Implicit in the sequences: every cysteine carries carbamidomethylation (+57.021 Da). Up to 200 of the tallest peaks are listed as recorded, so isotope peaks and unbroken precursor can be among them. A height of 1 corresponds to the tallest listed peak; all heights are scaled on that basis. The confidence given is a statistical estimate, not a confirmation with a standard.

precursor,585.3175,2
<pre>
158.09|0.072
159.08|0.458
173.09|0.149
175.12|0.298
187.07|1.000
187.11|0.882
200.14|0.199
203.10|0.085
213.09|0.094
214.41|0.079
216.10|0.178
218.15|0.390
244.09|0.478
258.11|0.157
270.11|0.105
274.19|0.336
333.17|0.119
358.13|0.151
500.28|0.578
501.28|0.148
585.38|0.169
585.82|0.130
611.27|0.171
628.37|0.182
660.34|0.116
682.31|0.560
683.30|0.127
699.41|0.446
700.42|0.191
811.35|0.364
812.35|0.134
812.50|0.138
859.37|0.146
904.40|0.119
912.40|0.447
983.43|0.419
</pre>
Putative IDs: {"NENLAKPEVR": "99%"}
Mods: none
Theoretical neutral mass: 1168.6200 Da
Mass error: +0.4 ppm
Explained intensity: 33%
Cleavages seen: 7 of 9
Measured neutral mass: 1168.620 Da
Peak annotations:
y1: 175.12
y2: 274.19
y4: 500.28
y5: 628.37
y6: 699.41
y7: 812.50
b2: 244.09
b3: 358.13
y1-NH3: 158.09
a2: 216.10
y4 isotope: 501.28
y6 isotope: 700.42

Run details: The digest was prepared with trypsin. Spectrometer: Q Exactive.